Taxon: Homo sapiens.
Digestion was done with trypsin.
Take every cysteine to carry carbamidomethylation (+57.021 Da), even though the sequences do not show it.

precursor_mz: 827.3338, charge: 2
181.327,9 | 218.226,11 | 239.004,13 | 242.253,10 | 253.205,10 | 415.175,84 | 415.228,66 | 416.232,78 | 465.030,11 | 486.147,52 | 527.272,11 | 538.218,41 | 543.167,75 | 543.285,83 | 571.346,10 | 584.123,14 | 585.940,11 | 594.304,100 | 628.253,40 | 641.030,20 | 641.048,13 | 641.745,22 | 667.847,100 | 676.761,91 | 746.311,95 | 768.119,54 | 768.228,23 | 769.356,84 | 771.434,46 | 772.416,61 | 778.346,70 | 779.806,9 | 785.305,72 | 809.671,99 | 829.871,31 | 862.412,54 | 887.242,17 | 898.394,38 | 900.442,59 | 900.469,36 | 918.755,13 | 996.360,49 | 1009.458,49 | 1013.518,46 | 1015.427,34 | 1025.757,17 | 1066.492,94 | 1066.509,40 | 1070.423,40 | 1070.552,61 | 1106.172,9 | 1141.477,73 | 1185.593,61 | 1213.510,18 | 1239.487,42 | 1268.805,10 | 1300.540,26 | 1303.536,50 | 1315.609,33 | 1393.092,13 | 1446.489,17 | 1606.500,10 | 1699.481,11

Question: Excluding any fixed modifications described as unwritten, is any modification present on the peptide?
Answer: Yes, namely phosphorylation on S1.

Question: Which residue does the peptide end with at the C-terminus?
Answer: Lysine (K)

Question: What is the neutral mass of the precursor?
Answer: Applying (m/z − 1.00728) × 2 yields 1652.653 Da.

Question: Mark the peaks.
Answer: 415.228 [y5], 543.285 [y7], 900.442 [y10], 1013.518 [y11], 1070.552 [y12], 1185.593 [y13], 584.123 [b5], 996.360 [b9], 527.272 [y12-NH3^2], 486.147 [b5-H3PO4], 543.167 [b6-H3PO4], 785.305 [b8-H3PO4], 898.394 [b9-H3PO4], 1070.423 [b11-H3PO4], 1141.477 [b12-H3PO4], 778.346 [p-H3PO4^2]

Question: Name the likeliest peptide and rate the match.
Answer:
#1 S[Phospho]GDEDGLELDGAPGGGK [almost certain, 99%]

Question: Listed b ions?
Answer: b5 and b9.